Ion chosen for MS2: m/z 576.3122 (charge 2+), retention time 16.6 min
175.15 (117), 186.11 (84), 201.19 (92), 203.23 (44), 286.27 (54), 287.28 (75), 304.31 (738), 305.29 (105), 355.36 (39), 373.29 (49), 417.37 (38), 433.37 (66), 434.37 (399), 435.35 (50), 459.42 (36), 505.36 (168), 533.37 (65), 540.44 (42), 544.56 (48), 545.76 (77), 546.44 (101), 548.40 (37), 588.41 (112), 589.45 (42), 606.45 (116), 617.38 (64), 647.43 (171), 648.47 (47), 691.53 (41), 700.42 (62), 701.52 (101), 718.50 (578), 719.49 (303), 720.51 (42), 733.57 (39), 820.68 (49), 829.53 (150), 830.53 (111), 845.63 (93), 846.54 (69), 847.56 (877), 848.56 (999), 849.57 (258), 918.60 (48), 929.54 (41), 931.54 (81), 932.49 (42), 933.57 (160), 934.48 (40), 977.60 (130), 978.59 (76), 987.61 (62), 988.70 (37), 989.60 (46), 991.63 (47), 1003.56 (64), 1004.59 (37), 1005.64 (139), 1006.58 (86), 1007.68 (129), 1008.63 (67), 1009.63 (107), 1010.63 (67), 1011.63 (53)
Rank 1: [iTRAQ8plex]-EATIEER
Est. probability: 99%
Elemental formula: C41[13C]7H82N13[15N]O18 | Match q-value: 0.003 | From protein: WD repeat-containing protein 43 (Wdr43, G3V920) | Position in protein: 434-440 | Observed mass: 1150.610 Da | Residues the ladder does not order: none
Peak labels: y1+ 175.15, y2-H2O+ 286.27, y2-NH3+ 287.28, y2+ 304.31, y3+ 433.37, b1+ 434.37, b1+ 13C 435.35, b2+ 505.36, y4+ 546.44, b3-H2O+ 588.41, b3+ 606.45, y5+ 647.43, y5+ 13C 648.47, a4+ 691.53, y6-H2O+ 700.42, b4-H2O+ 701.52, y6+ 718.50, b5+ 848.56, b5+ 13C 849.57, b6+ 977.60, b6+ 13C 978.59

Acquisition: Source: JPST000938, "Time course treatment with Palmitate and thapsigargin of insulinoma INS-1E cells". Sample organism: Rattus rattus. The sample: material: INS-1E insulinoma cells; strain: INS-1E. Enzyme used for proteolysis: trypsin. Fragmentation: CID; instrument: LTQ Orbitrap Velos. Fragments were measured at unit resolution, so match them within 0.5 m/z.